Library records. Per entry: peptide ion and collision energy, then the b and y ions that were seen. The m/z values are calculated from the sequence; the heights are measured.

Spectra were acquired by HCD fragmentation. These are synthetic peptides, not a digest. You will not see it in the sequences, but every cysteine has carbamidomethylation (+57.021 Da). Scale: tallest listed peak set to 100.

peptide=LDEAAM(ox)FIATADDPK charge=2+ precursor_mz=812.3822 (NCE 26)
147.113, 3 = y1;
229.118, 42 = b2;
244.166, 100 = y2;
358.161, 40 = b3;
359.193, 9 = y3;
429.198, 29 = b4;
474.219, 11 = y4;
500.235, 19 = b5;
545.257, 23 = y5;
562.768, 6 = y10²⁺;
598.287, 5 = y11²⁺;
633.805, 4 = y12²⁺;
646.304, 42 = y6;
647.271, 18 = b6;
698.327, 10 = y13²⁺;
717.341, 100 = y7;
755.840, 3 = y14²⁺;
794.339, 25 = b7;
830.425, 58 = y8;
907.423, 15 = b8;
977.494, 68 = y9;
1079.508, 3 = b10;
1124.529, 52 = y10;
1150.545, 1 = b11;
1195.566, 44 = y11;
1265.572, 1 = b12;
1266.604, 19 = y12;
1380.599, 4 = b13;
1395.646, 3 = y13;
1510.673, 2 = y14

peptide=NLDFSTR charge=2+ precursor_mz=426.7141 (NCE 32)
175.119, 17 = y1;
228.134, 13 = b2;
255.637, 1 = y4²⁺;
276.167, 9 = y2;
343.161, 3 = b3;
363.199, 25 = y3;
510.267, 70 = y4;
625.294, 100 = y5;
738.378, 7 = y6

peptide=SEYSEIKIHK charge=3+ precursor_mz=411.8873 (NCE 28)
147.113, 16 = y1;
217.082, 38 = b2;
284.172, 10 = y2;
319.721, 8 = y5²⁺;
380.145, 7 = b3;
384.242, 3 = y6²⁺;
397.256, 4 = y3;
427.758, 32 = y7²⁺;
509.290, 100 = y8²⁺;
525.351, 13 = y4;
573.811, 13 = y9²⁺;
638.435, 10 = y5;
767.477, 8 = y6;
854.509, 14 = y7

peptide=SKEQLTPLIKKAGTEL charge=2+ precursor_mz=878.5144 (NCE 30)
216.134, 28 = b2;
345.177, 35 = b3;
473.235, 17 = b4;
586.320, 27 = b5;
618.346, 40 = y6;
687.367, 36 = b6;
706.430, 11 = y13²⁺;
746.441, 41 = y7;
748.446, 18 = b14²⁺;
770.951, 16 = y14²⁺;
812.967, 19 = b15²⁺;
897.504, 14 = b8;
1010.588, 18 = b9;
1069.662, 100 = y10;
1170.709, 68 = y11;
1283.793, 15 = y12;
1540.895, 13 = y14